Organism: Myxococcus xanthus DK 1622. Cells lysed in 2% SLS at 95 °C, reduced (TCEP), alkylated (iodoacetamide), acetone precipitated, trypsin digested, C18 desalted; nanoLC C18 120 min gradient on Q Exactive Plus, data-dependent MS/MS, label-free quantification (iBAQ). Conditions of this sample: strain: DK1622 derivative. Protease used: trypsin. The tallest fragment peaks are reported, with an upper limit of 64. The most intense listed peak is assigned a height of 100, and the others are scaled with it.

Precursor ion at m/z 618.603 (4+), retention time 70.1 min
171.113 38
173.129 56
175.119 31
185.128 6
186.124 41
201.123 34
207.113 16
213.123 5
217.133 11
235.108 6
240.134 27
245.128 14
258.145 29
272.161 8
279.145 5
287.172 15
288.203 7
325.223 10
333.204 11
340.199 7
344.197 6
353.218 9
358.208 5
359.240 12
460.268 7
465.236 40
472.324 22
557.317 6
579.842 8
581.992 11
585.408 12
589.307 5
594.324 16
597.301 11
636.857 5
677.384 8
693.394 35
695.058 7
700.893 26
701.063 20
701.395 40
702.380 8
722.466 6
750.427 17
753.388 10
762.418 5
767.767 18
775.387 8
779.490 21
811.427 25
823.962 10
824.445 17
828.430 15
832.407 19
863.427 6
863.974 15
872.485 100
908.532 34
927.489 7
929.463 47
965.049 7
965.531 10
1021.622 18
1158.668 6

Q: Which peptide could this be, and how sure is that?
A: GLSLATGKPFVGANHLEGHLLAIR
Assignment confidence: high

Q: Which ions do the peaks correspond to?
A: 171.113 (b2), 173.129 (int LS-CO), 175.119 (y1), 185.128 (int LA), 186.124 (int GK), 201.123 (int LS), 217.133 (int PF-CO), 240.134 (b3-H2O), 245.128 (int PF), 258.145 (b3), 272.161 (int SLA), 287.172 (int TGK), 288.203 (y2), 344.197 (int PFV), 353.218 (b4-H2O), 358.208 (int ATGK), 359.240 (y3), 472.324 (y4), 579.842 (y10(2+)), 581.992 (y16(3+)), 585.408 (y5), 636.857 (y11(2+)), 677.384 (y19(3+)), 700.893 (y13(2+)), 701.063 (y20(3+)), 701.395 (y20(3+) iso1), 722.466 (y6), 750.427 (y14(2+)), 767.767 (y22(3+)), 779.490 (y7), 823.962 (y15(2+)), 863.974 (y16-NH3(2+)), 872.485 (y16(2+)), 908.532 (y8), 965.049 (y18(2+)), 1021.622 (y9), 1158.668 (y10)

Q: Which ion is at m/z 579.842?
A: m/z 579.842 is identified as y10(2+), representing the last 10 residues (HLEGHLLAIR), charge 2+.